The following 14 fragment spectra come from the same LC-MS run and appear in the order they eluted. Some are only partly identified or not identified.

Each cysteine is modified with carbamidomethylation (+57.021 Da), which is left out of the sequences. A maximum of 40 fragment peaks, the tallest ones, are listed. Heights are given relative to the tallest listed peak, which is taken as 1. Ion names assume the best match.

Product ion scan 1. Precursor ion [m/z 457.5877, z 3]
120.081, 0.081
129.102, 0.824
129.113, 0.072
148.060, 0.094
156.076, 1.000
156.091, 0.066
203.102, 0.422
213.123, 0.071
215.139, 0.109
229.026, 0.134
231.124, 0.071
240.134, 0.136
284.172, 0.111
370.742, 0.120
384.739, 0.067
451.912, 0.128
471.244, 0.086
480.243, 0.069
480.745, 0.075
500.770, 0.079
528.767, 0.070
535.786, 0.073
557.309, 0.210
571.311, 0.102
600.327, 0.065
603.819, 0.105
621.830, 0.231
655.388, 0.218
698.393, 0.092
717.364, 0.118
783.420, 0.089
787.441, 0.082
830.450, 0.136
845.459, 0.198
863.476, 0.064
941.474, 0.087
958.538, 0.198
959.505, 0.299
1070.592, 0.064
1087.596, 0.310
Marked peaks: {"y1 +H": 156.08, "y2 +K": 284.17, "y8(2+)": 500.77, "y9(2+) +I": 557.31, "y10(2+) +E": 621.83, "b9": 1087.60, "b2-H2O": 240.13, "b9-NH3(2+)": 535.79, "parent-NH3(3+)": 451.91, "Imm-F": 120.08, "Imm-R": 129.11}
Suggested sequence: KEIFGRIQDKH
Est. probability: 0.98

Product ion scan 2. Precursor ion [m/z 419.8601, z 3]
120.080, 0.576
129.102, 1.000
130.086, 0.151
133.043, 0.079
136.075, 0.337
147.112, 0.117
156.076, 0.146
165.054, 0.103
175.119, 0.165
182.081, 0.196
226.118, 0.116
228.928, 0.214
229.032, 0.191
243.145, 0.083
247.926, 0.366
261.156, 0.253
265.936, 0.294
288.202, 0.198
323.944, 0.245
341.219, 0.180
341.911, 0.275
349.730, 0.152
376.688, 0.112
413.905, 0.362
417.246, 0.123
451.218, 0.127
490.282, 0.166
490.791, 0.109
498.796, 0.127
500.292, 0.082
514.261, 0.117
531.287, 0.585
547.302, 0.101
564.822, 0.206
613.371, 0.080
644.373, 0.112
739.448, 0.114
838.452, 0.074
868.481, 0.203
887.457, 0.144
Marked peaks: no ion series assigned
Suggested sequence: unknown

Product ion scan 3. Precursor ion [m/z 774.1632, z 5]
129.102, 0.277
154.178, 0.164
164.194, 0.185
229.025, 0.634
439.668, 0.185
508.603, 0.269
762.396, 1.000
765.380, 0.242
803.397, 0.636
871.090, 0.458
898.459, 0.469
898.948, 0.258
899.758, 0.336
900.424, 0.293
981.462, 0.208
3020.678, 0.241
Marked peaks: no ion series assigned
Suggested sequence: none found

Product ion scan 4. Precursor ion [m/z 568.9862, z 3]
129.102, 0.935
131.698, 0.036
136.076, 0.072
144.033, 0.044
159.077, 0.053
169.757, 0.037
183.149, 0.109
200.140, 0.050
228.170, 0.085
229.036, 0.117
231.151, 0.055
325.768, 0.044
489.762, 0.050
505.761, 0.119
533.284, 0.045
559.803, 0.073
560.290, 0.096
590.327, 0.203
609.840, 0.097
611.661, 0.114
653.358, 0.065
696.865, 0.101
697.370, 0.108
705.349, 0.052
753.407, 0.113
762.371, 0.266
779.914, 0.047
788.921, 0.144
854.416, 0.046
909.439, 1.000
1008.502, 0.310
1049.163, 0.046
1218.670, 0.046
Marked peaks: no ion series assigned
Suggested sequence: no confident match

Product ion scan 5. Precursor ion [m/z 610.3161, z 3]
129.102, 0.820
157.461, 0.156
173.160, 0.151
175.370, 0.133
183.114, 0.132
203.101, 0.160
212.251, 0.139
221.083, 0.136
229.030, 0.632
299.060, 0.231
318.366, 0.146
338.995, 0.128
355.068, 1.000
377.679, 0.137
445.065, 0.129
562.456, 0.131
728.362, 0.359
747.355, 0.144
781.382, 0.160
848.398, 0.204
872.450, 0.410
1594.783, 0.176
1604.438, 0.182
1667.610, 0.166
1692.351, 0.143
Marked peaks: no ion series assigned
Suggested sequence: unassigned

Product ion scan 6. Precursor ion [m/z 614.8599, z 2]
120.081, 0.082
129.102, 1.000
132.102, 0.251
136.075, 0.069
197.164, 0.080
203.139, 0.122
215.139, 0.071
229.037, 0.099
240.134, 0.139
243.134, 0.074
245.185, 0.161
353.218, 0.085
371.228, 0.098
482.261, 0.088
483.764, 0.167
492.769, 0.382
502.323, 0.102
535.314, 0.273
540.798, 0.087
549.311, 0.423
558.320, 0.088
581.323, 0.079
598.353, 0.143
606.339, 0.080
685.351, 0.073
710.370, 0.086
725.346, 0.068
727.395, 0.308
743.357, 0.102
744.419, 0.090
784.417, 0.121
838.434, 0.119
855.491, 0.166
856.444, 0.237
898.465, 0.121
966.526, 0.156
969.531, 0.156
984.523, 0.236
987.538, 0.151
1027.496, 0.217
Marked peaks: {"y1 +L": 132.10, "y2 +L": 245.19, "y4 +KE": 502.32, "y8": 987.54, "b3 +KLE": 371.23, "b5 +QV": 598.35, "b6 +E": 727.40, "b7 +K": 855.49, "b8(2+) +E": 492.77, "b9(2+) +L": 549.31, "y8-H2O": 969.53, "b3-H2O": 353.22, "b4-NH3": 482.26, "b5-NH3": 581.32, "b6-NH3": 710.37, "b8-H2O": 966.53, "b8-H2O(2+)": 483.76, "b9-NH3(2+)": 540.80, "LE-CO internal": 215.14, "LE internal": 243.13}
Suggested sequence: KLEQVEKELL
Est. probability: 0.90

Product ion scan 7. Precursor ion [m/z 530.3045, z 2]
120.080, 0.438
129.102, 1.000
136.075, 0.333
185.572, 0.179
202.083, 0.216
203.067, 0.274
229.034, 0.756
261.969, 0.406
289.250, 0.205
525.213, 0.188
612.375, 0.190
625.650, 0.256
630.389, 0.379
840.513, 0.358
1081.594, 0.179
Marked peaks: {"b6": 630.39, "b8 +PL": 840.51, "y2-H2O": 202.08, "y2-NH3": 203.07, "b6-H2O": 612.38}
Suggested sequence: KLSLTSPLNS
Est. probability: 0.60

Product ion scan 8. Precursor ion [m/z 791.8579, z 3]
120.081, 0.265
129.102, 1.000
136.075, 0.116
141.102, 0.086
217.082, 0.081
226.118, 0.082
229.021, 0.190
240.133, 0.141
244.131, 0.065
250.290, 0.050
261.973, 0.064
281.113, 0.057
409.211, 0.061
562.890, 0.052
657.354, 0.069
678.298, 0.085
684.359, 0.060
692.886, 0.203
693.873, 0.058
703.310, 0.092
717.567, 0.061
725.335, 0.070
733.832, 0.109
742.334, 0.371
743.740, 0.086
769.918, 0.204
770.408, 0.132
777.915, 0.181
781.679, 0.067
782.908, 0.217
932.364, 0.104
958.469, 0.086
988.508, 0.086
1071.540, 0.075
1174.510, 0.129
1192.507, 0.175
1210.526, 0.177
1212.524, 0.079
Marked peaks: no ion series assigned
Suggested sequence: unassigned

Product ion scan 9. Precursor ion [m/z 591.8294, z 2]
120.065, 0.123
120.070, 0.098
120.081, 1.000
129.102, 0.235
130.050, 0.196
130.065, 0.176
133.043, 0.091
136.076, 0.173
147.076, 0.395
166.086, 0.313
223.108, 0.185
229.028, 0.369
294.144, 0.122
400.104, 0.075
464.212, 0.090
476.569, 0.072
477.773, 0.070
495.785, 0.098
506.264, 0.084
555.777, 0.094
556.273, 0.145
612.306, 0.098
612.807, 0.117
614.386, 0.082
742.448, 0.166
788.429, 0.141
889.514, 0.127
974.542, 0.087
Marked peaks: {"y1 +Q": 147.08, "y2 +F": 294.14, "b6": 614.39, "b7 +Q": 742.45, "b8 +F": 889.51, "y1-NH3": 130.05, "Imm-F": 120.08}
Suggested sequence: KSALTIQFFQ
Est. probability: 0.90

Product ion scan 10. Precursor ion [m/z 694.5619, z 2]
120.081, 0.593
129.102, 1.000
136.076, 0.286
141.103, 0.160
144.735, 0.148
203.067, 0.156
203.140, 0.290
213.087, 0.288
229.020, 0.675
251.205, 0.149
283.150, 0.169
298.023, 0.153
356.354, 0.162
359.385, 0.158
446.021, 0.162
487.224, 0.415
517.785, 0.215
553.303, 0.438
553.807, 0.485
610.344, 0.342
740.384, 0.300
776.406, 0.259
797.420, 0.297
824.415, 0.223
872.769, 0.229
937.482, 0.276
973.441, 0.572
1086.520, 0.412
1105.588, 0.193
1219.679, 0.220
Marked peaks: no ion series assigned
Suggested sequence: none found

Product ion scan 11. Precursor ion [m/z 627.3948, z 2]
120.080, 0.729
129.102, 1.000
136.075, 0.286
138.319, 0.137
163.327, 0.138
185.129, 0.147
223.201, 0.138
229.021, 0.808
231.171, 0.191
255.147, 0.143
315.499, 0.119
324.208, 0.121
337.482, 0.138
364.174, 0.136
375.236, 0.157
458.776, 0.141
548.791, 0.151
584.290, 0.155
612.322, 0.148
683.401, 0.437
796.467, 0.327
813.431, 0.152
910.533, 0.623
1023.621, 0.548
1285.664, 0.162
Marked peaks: {"y2 +LV": 231.17, "b6": 683.40, "b8 +LN": 910.53, "b9 +L": 1023.62}
Suggested sequence: KVVVEQLNLLV
Est. probability: 0.90

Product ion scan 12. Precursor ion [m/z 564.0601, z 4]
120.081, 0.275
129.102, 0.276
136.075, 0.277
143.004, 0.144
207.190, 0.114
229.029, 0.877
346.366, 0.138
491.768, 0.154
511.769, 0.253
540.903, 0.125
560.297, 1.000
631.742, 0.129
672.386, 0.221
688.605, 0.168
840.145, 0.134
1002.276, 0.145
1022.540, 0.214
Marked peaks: {"y9": 1022.54, "y9(2+)": 511.77, "y10(2+) +P": 560.30, "b6": 672.39, "Imm-Y": 136.08}
Suggested sequence: KTDTLLYSVLPPSVANELRH
Est. probability: 0.60

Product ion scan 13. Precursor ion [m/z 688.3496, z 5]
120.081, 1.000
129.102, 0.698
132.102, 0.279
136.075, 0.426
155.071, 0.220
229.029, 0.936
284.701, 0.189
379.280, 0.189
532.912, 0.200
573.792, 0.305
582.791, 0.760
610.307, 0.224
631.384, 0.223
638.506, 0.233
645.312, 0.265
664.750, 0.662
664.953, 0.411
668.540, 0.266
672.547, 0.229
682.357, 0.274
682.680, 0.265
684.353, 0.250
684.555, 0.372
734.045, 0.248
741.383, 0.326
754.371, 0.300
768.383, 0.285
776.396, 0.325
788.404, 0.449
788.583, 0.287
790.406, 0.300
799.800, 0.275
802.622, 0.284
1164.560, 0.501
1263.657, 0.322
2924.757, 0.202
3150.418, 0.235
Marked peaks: no ion series assigned
Suggested sequence: no confident match

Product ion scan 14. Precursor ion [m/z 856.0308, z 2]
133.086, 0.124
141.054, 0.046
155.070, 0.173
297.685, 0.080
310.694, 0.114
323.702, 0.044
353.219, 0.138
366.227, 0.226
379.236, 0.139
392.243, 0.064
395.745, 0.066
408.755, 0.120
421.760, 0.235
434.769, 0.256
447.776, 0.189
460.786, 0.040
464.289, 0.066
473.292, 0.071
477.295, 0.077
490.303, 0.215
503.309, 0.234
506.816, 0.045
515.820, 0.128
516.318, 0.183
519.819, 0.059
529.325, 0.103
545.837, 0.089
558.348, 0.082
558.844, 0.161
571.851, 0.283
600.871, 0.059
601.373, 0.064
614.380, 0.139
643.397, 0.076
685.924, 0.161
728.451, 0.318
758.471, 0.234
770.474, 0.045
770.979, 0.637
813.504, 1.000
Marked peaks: {"y5": 614.38, "y6 +R": 770.47, "b7": 813.50}
Suggested sequence: KKMVTPKKRVRRPS
Est. probability: 0.20
Next best: KKLAEVTKVVVRNLN (0.05)

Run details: Species: Homo sapiens. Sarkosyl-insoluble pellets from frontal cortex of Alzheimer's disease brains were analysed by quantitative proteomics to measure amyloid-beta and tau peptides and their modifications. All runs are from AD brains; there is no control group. Recorded for this sample: material: frontal cortex; clinical group: Alzheimer's disease. The proteins underwent Lys-N digestion. Fragmentation: HCD; instrument: Orbitrap Eclipse.